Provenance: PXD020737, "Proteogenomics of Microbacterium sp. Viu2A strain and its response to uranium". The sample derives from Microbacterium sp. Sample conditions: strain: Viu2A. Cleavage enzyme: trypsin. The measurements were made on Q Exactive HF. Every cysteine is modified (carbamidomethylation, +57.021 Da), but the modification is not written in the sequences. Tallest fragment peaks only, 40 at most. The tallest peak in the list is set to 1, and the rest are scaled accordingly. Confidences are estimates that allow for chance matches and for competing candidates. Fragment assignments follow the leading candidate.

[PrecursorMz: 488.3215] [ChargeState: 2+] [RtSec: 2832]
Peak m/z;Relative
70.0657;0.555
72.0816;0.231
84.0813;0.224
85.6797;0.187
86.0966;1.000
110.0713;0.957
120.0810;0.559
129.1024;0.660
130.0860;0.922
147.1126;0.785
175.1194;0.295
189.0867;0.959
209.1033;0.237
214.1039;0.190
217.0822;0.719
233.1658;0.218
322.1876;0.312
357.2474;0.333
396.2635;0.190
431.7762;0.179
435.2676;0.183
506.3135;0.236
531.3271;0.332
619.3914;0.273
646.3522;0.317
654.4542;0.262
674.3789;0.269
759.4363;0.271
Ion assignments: L/I immonium at 86.0966 | H immonium at 110.0713 | y1-NH3 at 130.0860 | y1 at 147.1126 | y1-H2O at 129.1024 | P immonium at 70.0657 | y3 at 357.2474 | b3 at 322.1876 | b6 at 619.3914 | y6 at 654.4542 | int(AH) at 209.1033 | b5 at 506.3135 | K-NH3 immonium at 84.0813 | y7^2+ at 396.2635 | int(HAIL) at 435.2676 | y8^2+ at 431.7762
Matches:
* IAHAILPIK: high
Elemental formula: C47H82N12O10; Calculated mass: 974.6277 Da; Mass error: +0.8 ppm; Share of listed intensity explained: 62%; Bonds covered: 6 of 8; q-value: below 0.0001; Observed mass: 974.628 Da; Stretches of unproven order: A4-I5, P7-I8